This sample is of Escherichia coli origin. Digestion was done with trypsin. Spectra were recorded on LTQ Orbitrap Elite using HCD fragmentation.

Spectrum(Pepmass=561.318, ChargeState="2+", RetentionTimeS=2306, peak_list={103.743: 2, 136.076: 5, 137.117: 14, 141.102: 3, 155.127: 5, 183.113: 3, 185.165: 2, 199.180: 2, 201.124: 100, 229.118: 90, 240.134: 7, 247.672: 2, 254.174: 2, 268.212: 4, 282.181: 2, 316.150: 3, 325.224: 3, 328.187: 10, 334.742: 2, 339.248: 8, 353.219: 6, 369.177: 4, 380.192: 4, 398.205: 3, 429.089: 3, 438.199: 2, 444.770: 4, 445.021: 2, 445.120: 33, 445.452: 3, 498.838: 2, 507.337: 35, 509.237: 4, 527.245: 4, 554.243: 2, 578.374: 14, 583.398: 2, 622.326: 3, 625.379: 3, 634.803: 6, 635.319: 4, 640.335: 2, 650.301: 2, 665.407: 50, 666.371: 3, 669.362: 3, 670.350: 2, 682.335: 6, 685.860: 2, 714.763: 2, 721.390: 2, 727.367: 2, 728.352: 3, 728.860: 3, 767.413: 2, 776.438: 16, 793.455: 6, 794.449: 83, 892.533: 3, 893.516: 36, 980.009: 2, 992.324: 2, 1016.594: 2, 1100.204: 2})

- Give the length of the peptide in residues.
  Residues: 11.

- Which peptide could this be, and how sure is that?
  DLVESAPAALK[+8.0142] (0.99)

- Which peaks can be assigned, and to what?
  137.117 = y1-H2O, 155.127 = y1, 201.124 = a2, 229.118 = b2, 240.134 = internal-APA, 254.174 = y5^2, 268.212 = y2, 316.150 = internal-VES, 328.187 = b3, 339.248 = y3, 353.219 = internal-PAAL, 507.337 = y5, 578.374 = y6, 665.407 = y7, 776.438 = y8-H2O, 794.449 = y8, 893.516 = y9

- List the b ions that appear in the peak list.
  b2 and b3.

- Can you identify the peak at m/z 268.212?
  m/z 268.212 is identified as y2, representing the last 2 residues (LK), charge 1+.

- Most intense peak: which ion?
  m/z 201.124: a2, the first 2 residues (DL), charge 1+, minus CO.

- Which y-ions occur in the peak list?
  y1, y2, y3, y5, y6, y7, y8 and y9.